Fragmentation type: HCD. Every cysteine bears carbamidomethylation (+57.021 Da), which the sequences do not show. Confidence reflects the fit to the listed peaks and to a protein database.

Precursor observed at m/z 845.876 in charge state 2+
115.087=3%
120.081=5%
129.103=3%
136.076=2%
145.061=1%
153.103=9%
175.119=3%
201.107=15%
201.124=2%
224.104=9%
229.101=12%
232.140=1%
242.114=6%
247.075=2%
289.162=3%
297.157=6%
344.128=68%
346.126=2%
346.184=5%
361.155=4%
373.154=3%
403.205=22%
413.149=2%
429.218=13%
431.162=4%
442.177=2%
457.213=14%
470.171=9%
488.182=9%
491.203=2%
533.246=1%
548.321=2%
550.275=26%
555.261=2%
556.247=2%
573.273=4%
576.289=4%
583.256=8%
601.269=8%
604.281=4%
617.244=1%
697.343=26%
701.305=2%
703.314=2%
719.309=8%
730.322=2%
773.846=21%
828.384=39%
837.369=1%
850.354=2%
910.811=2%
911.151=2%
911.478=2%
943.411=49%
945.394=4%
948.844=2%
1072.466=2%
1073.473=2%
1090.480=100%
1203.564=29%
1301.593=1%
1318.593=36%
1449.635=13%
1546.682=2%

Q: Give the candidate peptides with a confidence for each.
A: GSPMDIFDMFFGGGGR
Match probability: 99%

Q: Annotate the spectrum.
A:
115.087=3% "unassigned"
120.081=5% "Imm-F"
129.103=3% "unassigned"
136.076=2% "unassigned"
145.061=1% "b2"
153.103=9% "unassigned"
175.119=3% "y1"
201.107=15% "int. PM-28"
201.124=2% "unassigned"
224.104=9% "b3-18"
229.101=12% "int. PM"
232.140=1% "y2"
242.114=6% "b3"
247.075=2% "int. MD"
289.162=3% "y3"
297.157=6% "unassigned"
344.128=68% "int. PMD"
346.126=2% "unassigned"
346.184=5% "y4"
361.155=4% "unassigned"
373.154=3% "b4"
403.205=22% "y5"
413.149=2% "unassigned"
429.218=13% "unassigned"
431.162=4% "int. SPMD"
442.177=2% "unassigned"
457.213=14% "int. PMDI"
470.171=9% "b5-18"
488.182=9% "b5"
491.203=2% "unassigned"
533.246=1% "y6-17"
548.321=2% "unassigned"
550.275=26% "y6"
555.261=2% "unassigned"
556.247=2% "unassigned"
573.273=4% "a6"
576.289=4% "unassigned"
583.256=8% "b6-18"
601.269=8% "b6"
604.281=4% "int. PMDIF"
617.244=1% "unassigned"
697.343=26% "y7"
701.305=2% "unassigned"
703.314=2% "unassigned"
719.309=8% "int. PMDIFD"
730.322=2% "b7-18"
773.846=21% "y14^2"
828.384=39% "y8"
837.369=1% "unassigned"
850.354=2% "unassigned"
910.811=2% "unassigned"
911.151=2% "unassigned"
911.478=2% "unassigned"
943.411=49% "y9"
945.394=4% "unassigned"
948.844=2% "unassigned"
1072.466=2% "y10-18"
1073.473=2% "y10-18+i"
1090.480=100% "y10"
1203.564=29% "y11"
1301.593=1% "unassigned"
1318.593=36% "y12"
1449.635=13% "y13"
1546.682=2% "y14"

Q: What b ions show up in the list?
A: b2, b3, b4, b5 and b6.

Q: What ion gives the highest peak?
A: You are looking at y10 at m/z 1090.480, which corresponds to the last 10 residues (FDMFFGGGGR), charge 1+.

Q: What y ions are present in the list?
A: y1, y2, y3, y4, y5, y6, y7, y8, y9, y10, y11, y12, y13 and y14.

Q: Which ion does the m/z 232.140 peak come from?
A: At m/z 232.140: y2, corresponding to the last 2 residues (GR), charge 1+.